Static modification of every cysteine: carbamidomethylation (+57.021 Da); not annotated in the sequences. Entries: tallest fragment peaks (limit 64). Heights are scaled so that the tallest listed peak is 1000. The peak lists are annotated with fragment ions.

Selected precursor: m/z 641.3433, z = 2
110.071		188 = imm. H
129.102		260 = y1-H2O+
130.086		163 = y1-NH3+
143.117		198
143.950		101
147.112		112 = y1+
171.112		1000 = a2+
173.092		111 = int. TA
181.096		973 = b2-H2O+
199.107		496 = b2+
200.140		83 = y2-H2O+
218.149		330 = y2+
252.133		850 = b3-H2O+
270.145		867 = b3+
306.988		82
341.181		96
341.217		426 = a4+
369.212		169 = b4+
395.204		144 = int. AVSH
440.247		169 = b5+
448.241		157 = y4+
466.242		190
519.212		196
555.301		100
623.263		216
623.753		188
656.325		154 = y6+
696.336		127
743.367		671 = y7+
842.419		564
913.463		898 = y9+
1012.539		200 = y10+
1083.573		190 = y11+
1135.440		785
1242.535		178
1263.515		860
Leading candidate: PTAVAVSHATEAK, 99%
Formula: C55H92N16O19 | Precursor error: -0.3 ppm | Explained intensity: 69% | Bonds covered: 9 of 12 | Protein: Flagellar filament outer layer protein (HMPREF9195_02104, A0AA87TE87) | Residues: 90-102 | Order taken from the database: P1-T2, H8-A9, T10-E11

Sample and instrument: Sample details: material: cell pellet. Protease used: trypsin. Data were collected on Q Exactive.